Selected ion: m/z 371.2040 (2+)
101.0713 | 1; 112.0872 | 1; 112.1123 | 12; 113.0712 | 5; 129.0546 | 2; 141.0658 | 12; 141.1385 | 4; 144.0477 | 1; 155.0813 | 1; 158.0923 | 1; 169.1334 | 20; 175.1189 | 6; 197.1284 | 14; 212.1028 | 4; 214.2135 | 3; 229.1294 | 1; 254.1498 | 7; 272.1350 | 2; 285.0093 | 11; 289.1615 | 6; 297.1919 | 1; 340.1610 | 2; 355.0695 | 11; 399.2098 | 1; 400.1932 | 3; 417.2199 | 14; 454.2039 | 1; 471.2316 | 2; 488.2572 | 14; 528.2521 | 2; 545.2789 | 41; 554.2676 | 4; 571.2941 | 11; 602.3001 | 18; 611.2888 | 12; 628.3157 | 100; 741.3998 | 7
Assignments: 175.12 = y_1+ +R, 289.16 = y_2+ +N, 417.22 = y_3+ +Q, 488.26 = y_4+ +A, 545.28 = y_5+ +G, 602.30 = y_6+ +G, 197.13 = b_2+ +[Delta:H(2)C(2)]-IG, 254.15 = b_3+ +G, 158.09 = y_1-NH3+, 272.14 = y_2-NH3+, 399.21 = y_3-H2O+, 400.19 = y_3-NH3+, 471.23 = y_4-NH3+, 528.25 = y_5-NH3+, 112.11 = a_1+, 169.13 = a_2+, 741.40 = parent+, 101.07 = Q immonium, 112.09 = R-NH3 immonium
Ranked matches:
* [Delta:H(2)C(2)]-IGGAQNR (prob. 0.45)

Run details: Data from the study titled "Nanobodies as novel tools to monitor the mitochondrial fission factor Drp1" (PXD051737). Biological source: Homo sapiens. Sample conditions: strain: U2OS; material: cell lysate pull-down (bound fraction); extract: nanotrap immunoprecipitation. Peptides were generated by digestion with trypsin. Measured on Q Exactive HF. Charge deconvolution was applied to those fragments whose charge was readable.